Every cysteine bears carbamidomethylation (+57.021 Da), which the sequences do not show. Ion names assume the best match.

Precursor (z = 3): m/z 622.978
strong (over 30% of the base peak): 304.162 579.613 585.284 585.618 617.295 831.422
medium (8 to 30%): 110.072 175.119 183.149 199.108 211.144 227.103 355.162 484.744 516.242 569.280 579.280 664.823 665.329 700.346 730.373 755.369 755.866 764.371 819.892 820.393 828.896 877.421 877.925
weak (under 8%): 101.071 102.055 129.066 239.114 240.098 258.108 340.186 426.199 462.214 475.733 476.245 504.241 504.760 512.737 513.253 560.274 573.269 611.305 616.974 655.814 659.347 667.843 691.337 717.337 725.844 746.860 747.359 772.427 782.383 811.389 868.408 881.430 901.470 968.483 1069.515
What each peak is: 101.071 is Q immonium, 102.055 is E immonium, 110.072 is H immonium, 129.066 is internal-AG, 175.119 is y1, 183.149 is a2, 199.108 is internal-TP, 211.144 is b2, 227.103 is internal-PE, 239.114 is internal-TH, 240.098 is internal-EQ-18, 258.108 is internal-EQ, 304.162 is y2, 340.186 is b3, 355.162 is internal-PEQ, 426.199 is internal-PEQA, 475.733 is y8-18(2+), 484.744 is y8(2+), 516.242 is y4, 560.274 is b11-18(2+), 569.280 is b11(2+), 579.280 is b6-17, 585.284 is y16(3+), 585.618 is y16(3+)+i, 616.974 is parent-18(3+), 617.295 is y5, 655.814 is y12-18(2+), 664.823 is y12(2+), 665.329 is y12(2+)+i, 691.337 is y13-18(2+), 700.346 is y13(2+), 730.373 is y6, 755.369 is y14-18(2+), 755.866 is y14-17(2+), 764.371 is y14(2+), 782.383 is b15(2+), 819.892 is y15-18(2+), 820.393 is y15-18(2+)+i, 828.896 is y15(2+), 831.422 is y7, 868.408 is y16-18(2+), 877.421 is y16(2+), 877.925 is y16(2+)+i, 881.430 is b9-18, 968.483 is y8
Peptide: LPEQAGTTTHTLTPDER (high)
Elemental formula: C78H127N23O30 | Theoretical neutral mass: 1865.9119 Da | Cleavages seen: 12 of 16 | Protein match: Lipoprotein (C7S16_1308, A0AAW9D4N5) | Protein's organism: Burkholderia thailandensis | Order taken from the database: G6-T9, P14-D15

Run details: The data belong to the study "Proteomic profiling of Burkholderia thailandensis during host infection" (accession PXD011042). Species listed for the study: Homo sapiens and Burkholderia thailandensis. Experimental condition: extract: total lysate (input); fraction: gel band 10. The digestion used trypsin. Instrument | Q Exactive.